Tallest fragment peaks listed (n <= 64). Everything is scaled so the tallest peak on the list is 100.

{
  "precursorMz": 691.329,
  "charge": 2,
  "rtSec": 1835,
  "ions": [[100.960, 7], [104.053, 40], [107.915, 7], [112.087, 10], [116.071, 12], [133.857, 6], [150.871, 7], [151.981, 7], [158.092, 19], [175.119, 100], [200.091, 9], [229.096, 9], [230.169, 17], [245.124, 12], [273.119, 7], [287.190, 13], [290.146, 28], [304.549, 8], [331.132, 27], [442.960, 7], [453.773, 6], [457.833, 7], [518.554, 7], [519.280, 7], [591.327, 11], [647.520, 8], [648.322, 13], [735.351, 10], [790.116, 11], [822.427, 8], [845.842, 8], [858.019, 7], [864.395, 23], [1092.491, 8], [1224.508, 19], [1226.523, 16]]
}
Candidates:
  (tmt)-GMTESEVEDR | near certain, 99%
Formula: C52[13C]4H93N14[15N]O23S
Calculated monoisotopic mass: 1380.6394 Da
Explained intensity: 55%
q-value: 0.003
Protein's organism: Oryctolagus cuniculus
Neutral mass: 1380.643 Da
Residues the ladder does not order: M2-T3, V7-E8
Labelled peaks: 175.119 = y1 | 104.053 = imm M | 290.146 = y2 | 864.395 = b6 | 158.092 = y1-NH3 | 230.169 = tag ion | 648.322 = b4 | 287.190 = b1 | 735.351 = b5 | 112.087 = imm R-NH3 | 273.119 = y2-NH3 | 519.280 = b3

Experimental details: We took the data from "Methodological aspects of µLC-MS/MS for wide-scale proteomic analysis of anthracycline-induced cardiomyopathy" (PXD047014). Sample from Oryctolagus cuniculus. The study tests whether microflow LC-MS/MS can replace nanoflow LC-MS/MS for deep TMT-based proteomics, applied to rabbit left ventricular myocardium from severe daunorubicin-induced cardiomyopathy. Three daunorubicin-treated and three saline control rabbits were TMT-labelled, pooled, and analysed after 1D or 2D (high-pH fractionation) separation. Proteins were proteolysed with trypsin. MS2 spectra: HCD, acquired on Q Exactive.